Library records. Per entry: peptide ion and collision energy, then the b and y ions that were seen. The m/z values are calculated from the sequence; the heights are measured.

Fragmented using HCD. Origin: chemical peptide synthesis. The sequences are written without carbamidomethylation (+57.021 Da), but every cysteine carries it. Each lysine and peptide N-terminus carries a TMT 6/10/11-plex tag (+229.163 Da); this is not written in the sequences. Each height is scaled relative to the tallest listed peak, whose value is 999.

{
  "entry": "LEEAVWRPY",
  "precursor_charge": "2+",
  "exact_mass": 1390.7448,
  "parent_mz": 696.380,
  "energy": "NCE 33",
  "mz_array": [279.134, 343.254, 435.235, 472.297, 557.316, 601.339, 605.843, 621.314, 672.377, 720.383, 771.445, 791.420, 920.462, 957.524, 1049.505],
  "intensity_array": [400, 170, 40, 150, 999, 170, 70, 50, 180, 40, 330, 130, 90, 60, 120],
  "ann": ["y2", "b1", "y3", "b2", "b7²⁺", "b3", "b8²⁺", "y4", "b4", "y5", "b5", "y6", "y7", "b6", "y8"]
}

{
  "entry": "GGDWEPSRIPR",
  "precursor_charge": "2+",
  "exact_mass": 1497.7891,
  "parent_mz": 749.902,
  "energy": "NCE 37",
  "mz_array": [175.119, 272.172, 287.192, 344.213, 363.224, 385.256, 459.240, 520.785, 541.357, 557.778, 606.810, 614.320, 645.319, 662.846, 725.442, 774.362, 854.484, 958.447, 1040.564, 1114.548, 1155.591, 1227.632],
  "intensity_array": [370, 250, 50, 40, 80, 120, 999, 490, 30, 280, 30, 80, 140, 130, 380, 609, 50, 30, 370, 80, 30, 50],
  "ann": ["y1", "y2", "b1", "b2", "y6²⁺", "y3", "b3", "y8²⁺", "y4", "b8²⁺", "y10²⁺", "b9²⁺", "b4", "b10²⁺", "y6", "b5", "y7", "b7", "y8", "b8", "y9", "b9"]
}

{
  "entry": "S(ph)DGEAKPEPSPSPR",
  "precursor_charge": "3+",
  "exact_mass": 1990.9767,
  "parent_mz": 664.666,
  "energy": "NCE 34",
  "mz_array": [175.119, 272.172, 359.204, 397.169, 433.722, 456.257, 512.195, 543.289, 563.781, 569.217, 612.351, 640.341, 647.869, 676.829, 698.260, 740.901, 768.871, 769.297, 769.384, 798.415, 866.437, 909.440],
  "intensity_array": [90, 110, 10, 130, 10, 90, 519, 10, 999, 30, 180, 709, 460, 709, 120, 809, 40, 20, 20, 140, 270, 30],
  "ann": ["y1", "y2", "y3", "b1", "y8²⁺", "y4", "b2", "y5", "b6²⁺", "b3", "y9²⁺", "y6", "y10²⁺", "b8²⁺", "b4", "y12²⁺", "b10²⁺", "b5", "y7", "y13²⁺", "y8", "b13²⁺"]
}